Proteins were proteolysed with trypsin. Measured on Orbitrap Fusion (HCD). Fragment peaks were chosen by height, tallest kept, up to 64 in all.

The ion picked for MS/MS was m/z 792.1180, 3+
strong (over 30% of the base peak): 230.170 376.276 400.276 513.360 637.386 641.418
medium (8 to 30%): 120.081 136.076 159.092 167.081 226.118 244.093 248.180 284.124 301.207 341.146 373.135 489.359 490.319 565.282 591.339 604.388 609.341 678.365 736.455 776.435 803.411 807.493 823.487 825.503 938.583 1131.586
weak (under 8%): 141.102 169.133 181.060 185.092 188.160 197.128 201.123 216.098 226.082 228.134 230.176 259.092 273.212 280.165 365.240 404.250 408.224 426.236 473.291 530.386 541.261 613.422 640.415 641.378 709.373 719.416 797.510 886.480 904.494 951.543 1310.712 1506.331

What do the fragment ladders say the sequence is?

The precursor ion (m/z 792.1180, charge 3+) has a neutral mass of 2373.332 Da.

y series, C-terminal residue first, counted from water plus a proton (19.018):
y1 376.276: +357.258 = K(+229.16)
y2 490.319: +114.043 = N
y3 637.386: +147.067 = F
y4 736.455: +99.069 = V
y5 823.487: +87.032 = S
y6 951.543: +128.056 = Q
Remainder from the last y ion to MH+: 1422.80 = a gap that this step does not resolve

b series, reading in from the N-terminus, initial value a proton (1.007):
b1 301.207: +300.200 = A with the terminal +229.16
b2 400.276: +99.069 = V
b3 513.360: +113.084 = L/I
b4 641.418: +128.058 = Q
b6 825.503: +184.085 = maybe P + S; order not shown
b7 938.583: +113.080 = L/I
b? 1310.712: +372.129 = a gap that this step does not resolve

From b 1310.712, y 951.543 and the neutral mass: 113.09 = L/I

Sequence with mass gaps: [TMT6plex]-AVLQ[184.085 Da]L[372.129 Da]LQSVFNK[TMT6plex]. L stands for leucine or isoleucine, which have the same mass.

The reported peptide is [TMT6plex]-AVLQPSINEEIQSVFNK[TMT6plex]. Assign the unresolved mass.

184.085: PS, 184.085 by calculation
372.129: NEE, 372.128 by calculation
Peptide mass: 2373.331 Da (calculated).

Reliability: 0.99
Fragment matches:
* 120.081 = imm(F)
* 167.081 = internal PS-18
* 185.092 = internal PS
* 201.123 = internal SI
* 216.098 = internal QS
* 226.082 = internal NE-18
* 226.118 = internal QP
* 228.134 = internal IN
* 230.170 = cleaved tag
* 244.093 = internal NE
* 259.092 = internal EE
* 273.212 = a1
* 301.207 = b1
* 373.135 = internal NEE
* 376.276 = y1
* 400.276 = b2
* 426.236 = internal LQPS
* 473.291 = y2-17
* 490.319 = y2
* 513.360 = b3
* 541.261 = internal PSINE
* 613.422 = a4
* 637.386 = y3
* 641.418 = b4
* 736.455 = y4
* 797.510 = a6
* 807.493 = b6-18
* 823.487 = y5
* 825.503 = b6
* 938.583 = b7
* 951.543 = y6
* 1310.712 = b10